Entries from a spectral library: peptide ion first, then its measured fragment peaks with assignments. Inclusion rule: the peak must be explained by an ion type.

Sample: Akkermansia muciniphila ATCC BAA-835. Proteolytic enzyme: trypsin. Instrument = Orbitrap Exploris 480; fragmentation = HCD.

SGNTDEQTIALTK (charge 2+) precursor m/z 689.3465
> 432.282/10000 y4+
> 248.160/8528 y2+
> 1018.542/8300 y9+
> 903.516/6435 y8+
> 646.414/5753 y6+
> 1119.589/5047 y10+
> 774.472/5013 y7+
> 361.245/4906 y3+
> 259.104/3817 b3+
> 145.061/3511 b2+
> 147.113/3444 y1+
> 129.102/3369 y1-H2O+
> 545.366/3088 y5+
> 360.152/2913 b4+
> 216.098/2527 NT internal
> 608.812/2319 y11-NH3++
> 757.449/1806 y7-NH3+
> 608.316/1794 y11-H2O++
> 458.154/1744 b5-NH3+
> 680.348/1708 precursor-H2O++
> 342.141/1643 b4-H2O+
> 475.179/1639 b5+
> 457.168/1525 b5-H2O+
> 117.066/1409 a2+
> 885.512/1364 y8-H2O+
> 130.086/1279 y1-NH3+
> 188.103/1193 NT-CO internal
> 230.150/1168 y2-H2O+
> 1102.576/1039 y10-H2O+ isotope
> 1101.581/940 y10-H2O+
> 586.208/899 b6-H2O+
> 172.071/872 GN internal
> 815.319/853 b8-H2O+
> 474.183/804 TDEQ internal
> 637.324/788 y12-NH3++
> 604.222/776 b6+
> 286.177/746 TIA internal
> 715.252/656 b7-NH3+
> 217.080/639 TD internal
> 756.465/629 y7-H2O+
> 199.071/604 TD-H2O internal
Confidence: very strong, 99%

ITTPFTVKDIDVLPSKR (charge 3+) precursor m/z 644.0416
> 487.299/10000 y4+
> 807.964/8345 y14++
> 858.489/3713 y15++
> 197.128/3314 b2-H2O+
> 1042.590/2726 y9+
> 909.013/2541 y16++
> 298.176/2481 b3-H2O+
> 187.144/2420 a2+
> 600.385/2271 y5+
> 814.479/2166 y7+
> 1170.680/2073 y10+
> 538.979/1970 y14+++
> 699.454/1898 y6+
> 759.438/1778 y13++
> 120.081/1766 F immonium
> 175.119/1759 y1+
> 244.153/1723 y4++
> 215.139/1692 b2+
> 685.901/1483 y12++
> 927.562/1300 y8+
> 572.658/1246 y15+++
> 346.174/1200 TPF internal
> 470.273/1155 y4-NH3+
> 799.461/995 y14-H2O++ isotope
> 217.135/982 PF-CO internal
> 328.165/904 TPF-H2O internal
> 245.130/886 PF internal
> 798.956/811 y14-H2O++
> 585.844/796 y10++
> 849.488/648 y15-H2O++
> 185.093/569 PS internal
> 300.696/555 y5++
> 688.369/555 PFTVKD internal
> 445.246/524 PFTV internal
Confidence: very strong, 99%